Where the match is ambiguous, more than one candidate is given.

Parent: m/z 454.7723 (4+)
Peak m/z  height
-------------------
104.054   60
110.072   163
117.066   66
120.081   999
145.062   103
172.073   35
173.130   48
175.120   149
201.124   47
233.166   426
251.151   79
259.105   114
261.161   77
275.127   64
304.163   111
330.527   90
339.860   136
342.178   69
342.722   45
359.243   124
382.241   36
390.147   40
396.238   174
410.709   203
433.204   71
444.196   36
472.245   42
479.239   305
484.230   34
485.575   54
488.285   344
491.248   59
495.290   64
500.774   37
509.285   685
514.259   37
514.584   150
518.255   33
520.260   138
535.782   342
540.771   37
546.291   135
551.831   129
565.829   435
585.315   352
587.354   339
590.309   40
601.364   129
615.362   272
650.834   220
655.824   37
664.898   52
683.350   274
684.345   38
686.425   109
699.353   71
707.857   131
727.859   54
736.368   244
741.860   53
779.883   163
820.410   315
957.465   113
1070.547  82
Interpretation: RVLREHPEIVVEAIR, probability 99%
Modified residues: none
Theoretical neutral mass: 1815.0479 Da
Precursor error: +6.7 ppm
Bonds covered: 7 of 14
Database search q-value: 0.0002
Protein: Disulfide bond formation protein DsbA (C3Y92_11115, A0A4P6HKT8)
Measured neutral mass: 1815.060 Da
Fragment assignments:
m/z 110.072: immonium H
m/z 120.081: b2-NH3 2+
m/z 175.120: y1
m/z 339.860: b8 3+
m/z 359.243: y3
m/z 396.238: b6 2+
m/z 488.285: y4
m/z 500.774: b8-NH3 2+
m/z 509.285: b8 2+
m/z 565.829: b9 2+
m/z 587.354: y5
m/z 615.362: b10 2+
m/z 664.898: b11 2+
m/z 686.425: y6
Another precursor seems to contribute: FLSGNMVLHHHLEER/4 at m/z 455.49, with b2 261.161, y2 304.163, y3 433.204, y4 546.291, y5 683.350, y6 820.410, y7 957.465

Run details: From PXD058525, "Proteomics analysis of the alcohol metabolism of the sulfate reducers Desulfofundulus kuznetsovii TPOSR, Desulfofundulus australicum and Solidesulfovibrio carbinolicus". Recorded for this sample: material: cells; genotype: wild type; treatment: electron donor: ethanol; dose: 20 mM; medium: sulfate basal medium with cobalt and vitamin B12; time: mid-exponential phase. The proteins had been digested by trypsin. Setup: Orbitrap Exploris 480, HCD.